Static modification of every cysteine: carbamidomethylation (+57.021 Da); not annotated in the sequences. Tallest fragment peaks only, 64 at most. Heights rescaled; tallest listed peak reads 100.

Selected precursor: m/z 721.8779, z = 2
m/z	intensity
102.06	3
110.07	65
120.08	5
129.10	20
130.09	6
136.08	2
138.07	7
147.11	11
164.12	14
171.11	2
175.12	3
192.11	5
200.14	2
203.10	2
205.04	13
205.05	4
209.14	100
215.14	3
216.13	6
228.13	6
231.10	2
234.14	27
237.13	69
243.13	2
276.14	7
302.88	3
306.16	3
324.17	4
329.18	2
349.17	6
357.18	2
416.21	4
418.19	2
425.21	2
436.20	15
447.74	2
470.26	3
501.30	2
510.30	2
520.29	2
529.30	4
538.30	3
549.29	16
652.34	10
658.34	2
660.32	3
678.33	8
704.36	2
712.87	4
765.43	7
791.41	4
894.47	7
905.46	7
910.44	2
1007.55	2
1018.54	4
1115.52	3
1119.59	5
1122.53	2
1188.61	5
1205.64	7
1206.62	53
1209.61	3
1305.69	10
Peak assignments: 147.11 (y1 +K); 234.14 (y2 +S); 1018.54 (y9); 1119.59 (y10 +T); 1206.62 (y11 +S); 1305.69 (y12 +V); 237.13 (b2 +HV); 324.17 (b3 +S); 425.21 (b4 +T); 1209.61 (b11); 129.10 (y1-H2O); 130.09 (y1-NH3); 216.13 (y2-H2O); 1188.61 (y11-H2O); 306.16 (b3-H2O); 418.19 (b7-H2O^2); 209.14 (a2); 712.87 (p-H2O^2); 110.07 (Imm-H); 136.08 (Imm-Y)
Proposed sequence: HVSTHQYLSGVSK [probable]
Mods: none
Bonds covered: 6 of 12
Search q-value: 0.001
From protein: Myosin-IIIa (Myo3a, Q8K3H5)
Location: 1468-1480
Organism: Mus musculus
Neutral mass: 1441.741 Da

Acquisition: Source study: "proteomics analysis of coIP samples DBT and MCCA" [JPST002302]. The biological material was derived from Mus musculus. Co-immunoprecipitation proteomics from mouse hearts to examine interaction partners of BCKDH complex component DBT and of MCCA in wild type versus mitolnc-deficient mice. Specific antibody pull-downs are compared with IgG control pull-downs, with three biological replicates per group, each analysed as several runs. Conditions of this sample: treatment: IgG control pull-down. Proteins were digested with trypsin. The peptide ions were fragmented by HCD; the mass spectrometer was Q Exactive.